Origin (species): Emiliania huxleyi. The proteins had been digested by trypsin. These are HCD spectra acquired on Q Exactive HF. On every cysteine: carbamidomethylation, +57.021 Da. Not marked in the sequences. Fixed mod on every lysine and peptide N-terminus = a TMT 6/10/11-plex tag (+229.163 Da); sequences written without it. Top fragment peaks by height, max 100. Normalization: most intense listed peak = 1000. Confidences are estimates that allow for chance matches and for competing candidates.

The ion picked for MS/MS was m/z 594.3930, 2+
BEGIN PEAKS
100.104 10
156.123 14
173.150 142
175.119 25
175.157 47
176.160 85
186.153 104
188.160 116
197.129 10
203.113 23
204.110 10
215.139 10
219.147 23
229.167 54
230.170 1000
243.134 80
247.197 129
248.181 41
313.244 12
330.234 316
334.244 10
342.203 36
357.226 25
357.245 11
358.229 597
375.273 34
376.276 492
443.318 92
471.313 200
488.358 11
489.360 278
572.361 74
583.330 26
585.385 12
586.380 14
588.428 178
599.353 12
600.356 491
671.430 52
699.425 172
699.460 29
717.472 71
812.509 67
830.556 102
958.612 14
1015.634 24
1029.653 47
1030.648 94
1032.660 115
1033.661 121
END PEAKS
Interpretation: AGLEVLK
Confidence: 95%
Modified residues: only the fixed ones | Intensity explained: 76% | Backbone bonds with an ion: 5 of 6 | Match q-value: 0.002 | Measured neutral mass: 1186.771 Da
Fragment ions: {"230.170": "whole tag", "358.229": "b2", "376.276": "y1", "600.356": "b4", "330.234": "a2", "489.360": "y2", "471.313": "b3", "588.428": "y3", "699.425": "b5", "830.556": "y5", "443.318": "a3", "243.134": "internal LE", "572.361": "a4", "717.472": "y4", "812.509": "b6", "671.430": "a5", "342.203": "internal LEV", "699.460": "y4-H2O", "585.385": "prec-H2O^2+", "215.139": "internal LE-CO"}